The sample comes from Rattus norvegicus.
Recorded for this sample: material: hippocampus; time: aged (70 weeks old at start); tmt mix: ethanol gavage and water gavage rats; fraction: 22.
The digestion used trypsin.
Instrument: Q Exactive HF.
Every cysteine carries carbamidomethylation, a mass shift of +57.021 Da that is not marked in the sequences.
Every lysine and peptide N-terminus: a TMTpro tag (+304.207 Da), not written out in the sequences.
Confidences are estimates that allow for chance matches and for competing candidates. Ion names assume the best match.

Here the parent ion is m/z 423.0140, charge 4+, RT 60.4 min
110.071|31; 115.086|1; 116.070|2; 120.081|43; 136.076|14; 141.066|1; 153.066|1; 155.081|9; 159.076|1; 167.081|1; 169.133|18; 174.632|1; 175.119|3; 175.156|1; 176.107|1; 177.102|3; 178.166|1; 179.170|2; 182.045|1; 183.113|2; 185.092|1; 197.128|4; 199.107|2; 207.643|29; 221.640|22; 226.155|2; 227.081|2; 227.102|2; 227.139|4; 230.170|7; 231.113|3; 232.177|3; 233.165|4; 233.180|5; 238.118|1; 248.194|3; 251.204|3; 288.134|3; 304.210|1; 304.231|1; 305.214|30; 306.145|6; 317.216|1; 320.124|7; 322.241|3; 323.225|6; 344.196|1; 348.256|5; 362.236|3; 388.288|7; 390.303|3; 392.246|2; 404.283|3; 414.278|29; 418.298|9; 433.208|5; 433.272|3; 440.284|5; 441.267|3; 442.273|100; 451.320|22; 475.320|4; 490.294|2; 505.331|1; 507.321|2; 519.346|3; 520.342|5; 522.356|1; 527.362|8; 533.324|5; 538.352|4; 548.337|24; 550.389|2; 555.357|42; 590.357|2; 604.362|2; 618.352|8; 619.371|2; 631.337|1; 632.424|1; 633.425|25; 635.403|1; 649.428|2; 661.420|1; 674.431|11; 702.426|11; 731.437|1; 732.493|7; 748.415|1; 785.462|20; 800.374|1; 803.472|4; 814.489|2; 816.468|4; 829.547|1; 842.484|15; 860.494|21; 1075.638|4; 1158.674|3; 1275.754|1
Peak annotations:
* 451.320 = y1 +K
* 520.342 = y2 +S[Dehydrated]
* 633.425 = y3 +L
* 317.216 = y3^2+
* 732.493 = y4 +V
* 829.547 = y5 +P
* 442.273 = b1 +H
* 221.640 = b1^2+
* 555.357 = b2 +L
* 702.426 = b3 +F
* 803.472 = b4 +T
* 860.494 = b5 +G
* 785.462 = b4-H2O
* 842.484 = b5-H2O
* 414.278 = a1
* 527.362 = a2
* 674.431 = a3
* 141.066 = internal-TG-H2O
* 155.081 = internal-GP
* 159.076 = internal-TG
* 169.133 = internal-PV-CO
* 183.113 = internal-LS[Dehydrated]
* 197.128 = internal-PV
* 288.134 = internal-FTG-H2O
* 306.145 = internal-FTG
* 110.071 = imm(H)
* 120.081 = imm(F)
* 305.214 = cleaved tag
ID: HLFTGPVLS[Dehydrated]K
ID confidence: fairly confident
Could also be: none found
PTMs: dehydration on S9
Chemical formula: C68[13C]14H131N15[15N]4O18
Calculated mass: 1688.0271 Da
Mass error: -0.1 ppm
Cleavages seen: 9 of 9
Protein's organism: Rattus norvegicus
Residues whose order the peaks leave open: none